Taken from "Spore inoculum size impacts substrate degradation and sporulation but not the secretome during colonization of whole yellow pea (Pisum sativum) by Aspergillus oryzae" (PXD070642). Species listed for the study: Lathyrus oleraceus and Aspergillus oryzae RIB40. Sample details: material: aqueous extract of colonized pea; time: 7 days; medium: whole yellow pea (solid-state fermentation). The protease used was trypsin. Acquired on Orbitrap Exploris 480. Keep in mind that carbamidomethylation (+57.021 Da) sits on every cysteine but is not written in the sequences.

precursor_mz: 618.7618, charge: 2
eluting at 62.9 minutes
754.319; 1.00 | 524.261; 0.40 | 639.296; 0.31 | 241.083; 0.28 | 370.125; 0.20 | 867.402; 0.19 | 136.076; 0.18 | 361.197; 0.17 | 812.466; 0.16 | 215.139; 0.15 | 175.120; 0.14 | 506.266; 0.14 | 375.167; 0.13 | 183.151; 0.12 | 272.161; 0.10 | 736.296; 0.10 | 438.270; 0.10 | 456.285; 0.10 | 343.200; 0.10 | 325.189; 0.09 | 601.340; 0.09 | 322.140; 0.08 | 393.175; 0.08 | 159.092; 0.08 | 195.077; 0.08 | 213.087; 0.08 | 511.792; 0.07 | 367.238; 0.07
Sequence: [Gln->pyro-Glu]-QEEIDDYWR
Conf.: 0.99
Molecular formula: C55H73N13O20 | Calculated monoisotopic mass: 1235.5095 Da | Precursor mass error: -0.4 ppm | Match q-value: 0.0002 | Taxon: Aspergillus oryzae | Observed mass: 1235.509 Da | Residues whose order the peaks leave open: Q1-E2
Peak annotations:
754.319; 1.00 y5 | 524.261; 0.40 y3 | 639.296; 0.31 y4 | 241.083; 0.28 b2 | 370.125; 0.20 b3 | 867.402; 0.19 y6 | 136.076; 0.18 imm. Y | 361.197; 0.17 y2 | 812.466; 0.16 n/a | 215.139; 0.15 n/a | 175.120; 0.14 y1 | 506.266; 0.14 n/a | 375.167; 0.13 n/a | 183.151; 0.12 n/a | 272.161; 0.10 n/a | 736.296; 0.10 n/a | 438.270; 0.10 n/a | 456.285; 0.10 n/a | 343.200; 0.10 n/a | 325.189; 0.09 n/a | 601.340; 0.09 n/a | 322.140; 0.08 n/a | 393.175; 0.08 n/a | 159.092; 0.08 imm. W | 195.077; 0.08 n/a | 213.087; 0.08 a2 | 511.792; 0.07 n/a | 367.238; 0.07 n/a